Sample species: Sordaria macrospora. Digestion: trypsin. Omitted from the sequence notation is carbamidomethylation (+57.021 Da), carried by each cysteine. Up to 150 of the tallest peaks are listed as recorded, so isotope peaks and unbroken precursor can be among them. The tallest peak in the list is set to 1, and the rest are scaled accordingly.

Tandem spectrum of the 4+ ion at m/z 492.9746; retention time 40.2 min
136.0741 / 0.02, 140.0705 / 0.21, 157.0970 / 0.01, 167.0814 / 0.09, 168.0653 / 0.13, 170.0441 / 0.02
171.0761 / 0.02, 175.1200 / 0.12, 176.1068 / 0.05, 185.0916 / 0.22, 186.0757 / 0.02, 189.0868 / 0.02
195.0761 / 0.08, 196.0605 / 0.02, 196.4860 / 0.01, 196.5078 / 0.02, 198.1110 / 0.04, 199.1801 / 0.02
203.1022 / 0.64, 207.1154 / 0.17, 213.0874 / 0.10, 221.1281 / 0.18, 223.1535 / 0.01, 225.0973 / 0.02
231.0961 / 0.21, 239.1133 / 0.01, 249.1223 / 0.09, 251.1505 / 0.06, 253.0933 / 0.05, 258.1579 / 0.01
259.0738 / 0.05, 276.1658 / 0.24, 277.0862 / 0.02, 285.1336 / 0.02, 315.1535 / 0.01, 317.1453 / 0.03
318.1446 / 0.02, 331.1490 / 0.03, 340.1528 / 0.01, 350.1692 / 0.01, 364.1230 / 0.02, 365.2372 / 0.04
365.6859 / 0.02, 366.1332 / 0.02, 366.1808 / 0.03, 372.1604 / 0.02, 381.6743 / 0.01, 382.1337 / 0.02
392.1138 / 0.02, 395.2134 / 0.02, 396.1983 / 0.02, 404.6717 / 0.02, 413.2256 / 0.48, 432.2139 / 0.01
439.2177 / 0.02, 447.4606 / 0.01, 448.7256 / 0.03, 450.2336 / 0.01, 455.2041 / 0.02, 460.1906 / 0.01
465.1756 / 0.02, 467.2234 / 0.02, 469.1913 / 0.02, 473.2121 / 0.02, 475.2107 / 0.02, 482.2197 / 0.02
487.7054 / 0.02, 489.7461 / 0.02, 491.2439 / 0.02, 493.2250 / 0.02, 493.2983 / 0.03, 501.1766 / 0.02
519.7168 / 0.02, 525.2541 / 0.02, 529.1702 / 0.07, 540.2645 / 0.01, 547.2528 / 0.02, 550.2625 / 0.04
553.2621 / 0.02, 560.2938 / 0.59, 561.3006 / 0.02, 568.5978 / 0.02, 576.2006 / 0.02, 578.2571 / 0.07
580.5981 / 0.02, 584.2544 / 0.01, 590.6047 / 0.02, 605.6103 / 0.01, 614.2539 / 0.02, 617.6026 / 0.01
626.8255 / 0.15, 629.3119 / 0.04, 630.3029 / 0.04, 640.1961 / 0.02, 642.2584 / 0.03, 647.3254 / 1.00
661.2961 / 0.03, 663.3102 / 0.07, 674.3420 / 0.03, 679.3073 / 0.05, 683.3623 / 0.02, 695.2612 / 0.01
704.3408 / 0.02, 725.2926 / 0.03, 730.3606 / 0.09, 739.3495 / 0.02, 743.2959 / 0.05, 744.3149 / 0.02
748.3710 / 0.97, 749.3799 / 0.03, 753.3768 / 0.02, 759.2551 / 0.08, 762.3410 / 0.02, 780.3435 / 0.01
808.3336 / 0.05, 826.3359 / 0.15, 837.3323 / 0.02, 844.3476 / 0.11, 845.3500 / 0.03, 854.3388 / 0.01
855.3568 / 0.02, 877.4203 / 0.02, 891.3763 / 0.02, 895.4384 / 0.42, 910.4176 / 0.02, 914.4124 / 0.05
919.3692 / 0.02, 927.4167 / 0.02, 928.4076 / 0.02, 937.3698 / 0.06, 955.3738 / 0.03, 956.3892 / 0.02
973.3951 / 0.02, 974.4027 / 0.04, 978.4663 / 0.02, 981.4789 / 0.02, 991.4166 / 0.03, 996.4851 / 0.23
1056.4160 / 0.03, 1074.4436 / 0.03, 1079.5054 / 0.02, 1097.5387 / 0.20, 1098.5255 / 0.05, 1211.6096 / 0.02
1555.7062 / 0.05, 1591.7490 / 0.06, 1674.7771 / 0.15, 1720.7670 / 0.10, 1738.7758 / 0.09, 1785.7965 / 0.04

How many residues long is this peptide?
It has 16 residues.

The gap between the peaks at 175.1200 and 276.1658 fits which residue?
They sit 101.0458 apart, and that matches threonine (T) (residue mass 101.0477).

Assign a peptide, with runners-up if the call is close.
TEM[Oxidation]EDHLTTFTSFHTR 99%

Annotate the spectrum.
171.0761: internal TS-H2O
175.1200: y1
189.0868: internal TS
198.1110: y3-H2O(2+)
203.1022: a2
207.1154: y3(2+)
213.0874: b2-H2O
221.1281: internal TF-CO
223.1535: internal HL-CO
225.0973: internal DH-CO
231.0961: b2
239.1133: internal HT
249.1223: internal TF
251.1505: internal HL
253.0933: internal DH
258.1579: y2-H2O
259.0738: internal EM[Oxidation]-H2O
276.1658: y2
277.0862: internal EM[Oxidation]
285.1336: internal FH
350.1692: internal TTF
364.1230: internal EDH-H2O
365.6859: y6-H2O(2+)
366.1808: y6-NH3(2+)
382.1337: internal EDH
392.1138: internal M[Oxidation]ED
395.2134: y3-H2O
396.1983: y3-NH3
413.2256: y3
439.2177: y7-H2O(2+)
467.2234: internal DHLT
473.2121: internal TSFH
489.7461: y8-H2O(2+)
529.1702: internal M[Oxidation]EDH
540.2645: y9-H2O(2+)
560.2938: y4
561.3006: y4 13C
629.3119: y5-H2O
630.3029: y5-NH3
647.3254: y5
674.3420: y11(2+)
695.2612: b6-CH4SO
730.3606: y6-H2O
748.3710: y6
749.3799: y6 13C
759.2551: b6
854.3388: b7-H2O
877.4203: y7-H2O
895.4384: y7
955.3738: b8-H2O
973.3951: b8
978.4663: y8-H2O
996.4851: y8
1056.4160: b9-H2O
1074.4436: b9
1097.5387: y9
1591.7490: y13
1674.7771: y14-CH4SO
1720.7670: y14-H2O
1738.7758: y14

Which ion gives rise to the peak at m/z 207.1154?
m/z 207.1154: y3(2+), the last 3 residues (HTR), charge 2+.